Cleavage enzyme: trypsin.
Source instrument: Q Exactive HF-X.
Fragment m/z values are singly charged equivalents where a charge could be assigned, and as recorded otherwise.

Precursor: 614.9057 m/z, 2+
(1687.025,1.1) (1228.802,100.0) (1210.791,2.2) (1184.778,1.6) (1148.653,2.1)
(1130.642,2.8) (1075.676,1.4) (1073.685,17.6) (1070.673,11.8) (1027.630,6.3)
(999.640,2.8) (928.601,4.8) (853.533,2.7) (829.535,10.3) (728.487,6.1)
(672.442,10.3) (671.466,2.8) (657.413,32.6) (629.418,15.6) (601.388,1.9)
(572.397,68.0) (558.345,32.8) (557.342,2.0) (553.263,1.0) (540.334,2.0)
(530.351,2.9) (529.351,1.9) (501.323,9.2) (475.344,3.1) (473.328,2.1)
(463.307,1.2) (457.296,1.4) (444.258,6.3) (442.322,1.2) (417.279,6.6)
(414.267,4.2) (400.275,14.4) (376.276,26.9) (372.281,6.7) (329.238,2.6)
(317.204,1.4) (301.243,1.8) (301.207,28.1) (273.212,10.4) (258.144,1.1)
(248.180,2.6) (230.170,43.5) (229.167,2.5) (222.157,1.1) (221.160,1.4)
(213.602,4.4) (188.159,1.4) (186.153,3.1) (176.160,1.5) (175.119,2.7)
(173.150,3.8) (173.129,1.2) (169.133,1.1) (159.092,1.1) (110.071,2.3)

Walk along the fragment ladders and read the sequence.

Precursor neutral mass is 1227.797 Da (m/z 614.9057, charge state 2+).

The y series is read from the C-terminus and starts from water plus a proton (19.018):
y1 376.276: +357.258 = K(+229.16)
y2 475.344: +99.068 = V
y3 572.397: +97.053 = P
y4 671.466: +99.069 = V
y5 728.487: +57.021 = G
y6 829.535: +101.048 = T
y7 928.601: +99.066 = V
Last y ion to MH+: 300.20 = A with the terminal +229.16

b series | from N-terminus | start H+ (1.007):
b1 301.207: +300.200 = A with the terminal +229.16
b2 400.275: +99.068 = V
b3 501.323: +101.048 = T
b4 558.345: +57.022 = G
b5 657.413: +99.068 = V
b7 853.533: +196.120 = a gap (could be P + V, in either order)
Taking water and the last b ion from MH+ leaves 357.26 = K(+229.16)

The match is the peptide [TMT6plex]-AVTGVPVK[TMT6plex]. Its calculated mass is 1227.796 Da.

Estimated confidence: almost certain, 99%
Assigned peaks:
cleaved tag	230.170
internal VTG	258.144
a1	273.212
b1	301.207
a2	372.281
y1	376.276
b2	400.275
a3	473.328
y2	475.344
b3	501.323
a4	530.351
b4-H2O	540.334
b4	558.345
y3	572.397
a5	629.418
b5	657.413
y4	671.466
y5	728.487
y6	829.535
b7	853.533
y7	928.601
precursor	1228.802